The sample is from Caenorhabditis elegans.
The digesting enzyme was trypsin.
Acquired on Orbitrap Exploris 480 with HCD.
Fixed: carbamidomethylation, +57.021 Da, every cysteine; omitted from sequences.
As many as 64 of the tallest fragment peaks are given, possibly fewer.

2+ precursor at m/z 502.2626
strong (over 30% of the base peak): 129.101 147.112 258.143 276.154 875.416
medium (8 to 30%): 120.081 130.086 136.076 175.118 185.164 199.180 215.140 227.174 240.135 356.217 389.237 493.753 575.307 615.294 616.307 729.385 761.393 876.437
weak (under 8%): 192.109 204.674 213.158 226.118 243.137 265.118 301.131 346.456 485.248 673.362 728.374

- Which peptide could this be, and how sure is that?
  {"KNWDAIEK": "almost certain"}

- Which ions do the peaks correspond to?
  129.101 -> y1-H2O | 130.086 -> y1-NH3 | 147.112 -> y1 | 226.118 -> b2-NH3 | 258.143 -> y2-H2O | 276.154 -> y2 | 301.131 -> int. NW | 389.237 -> y3 | 493.753 -> p-NH3^2+ | 575.307 -> y5 | 615.294 -> b5 | 728.374 -> b6 | 761.393 -> y6 | 875.416 -> y7

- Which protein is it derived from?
  SGS domain-containing protein (CELE_D1054.3, Q18949), residues 116 to 123.